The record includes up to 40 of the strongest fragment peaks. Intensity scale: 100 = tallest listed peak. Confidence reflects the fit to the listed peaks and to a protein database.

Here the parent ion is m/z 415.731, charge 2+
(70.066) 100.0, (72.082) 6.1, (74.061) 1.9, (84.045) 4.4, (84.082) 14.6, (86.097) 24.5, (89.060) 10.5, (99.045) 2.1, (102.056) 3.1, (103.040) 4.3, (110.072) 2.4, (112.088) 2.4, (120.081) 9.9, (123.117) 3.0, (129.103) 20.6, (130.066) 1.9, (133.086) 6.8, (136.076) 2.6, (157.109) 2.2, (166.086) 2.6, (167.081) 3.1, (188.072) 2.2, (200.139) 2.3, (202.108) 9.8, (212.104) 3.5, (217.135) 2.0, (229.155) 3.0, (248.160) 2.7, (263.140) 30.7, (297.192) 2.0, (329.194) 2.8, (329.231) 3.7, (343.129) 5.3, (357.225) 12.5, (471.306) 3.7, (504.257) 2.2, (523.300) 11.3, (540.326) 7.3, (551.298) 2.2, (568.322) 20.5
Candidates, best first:
1. RSLPNPF [0.70]
2. anything else [0.30]
Matched peaks: 70.07 [P immonium], 263.14 [y2], 86.10 [L/I immonium], 568.32 [b5], 357.23 [b3], 120.08 [F immonium], 540.33 [a5], 329.23 [a3], 212.10 [int PN], 166.09 [y1], 112.09 [R-NH3 immonium], 551.30 [b5-NH3]

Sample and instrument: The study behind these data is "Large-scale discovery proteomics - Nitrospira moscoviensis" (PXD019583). Source species: Nitrospira moscoviensis. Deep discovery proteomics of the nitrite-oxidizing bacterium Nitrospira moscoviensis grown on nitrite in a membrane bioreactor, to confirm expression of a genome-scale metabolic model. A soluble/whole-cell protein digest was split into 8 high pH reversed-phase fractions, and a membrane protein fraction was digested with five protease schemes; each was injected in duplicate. Sample details: strain: M-1; genome: NZ_CP011801.1; material: cells; medium: NOB mineral salts medium with nitrite; setting: membrane bioreactor, steady state; extract: membrane protein fraction (DDM solubilised). Proteolytic enzyme: chymotrypsin. Spectra were acquired on Q Exactive.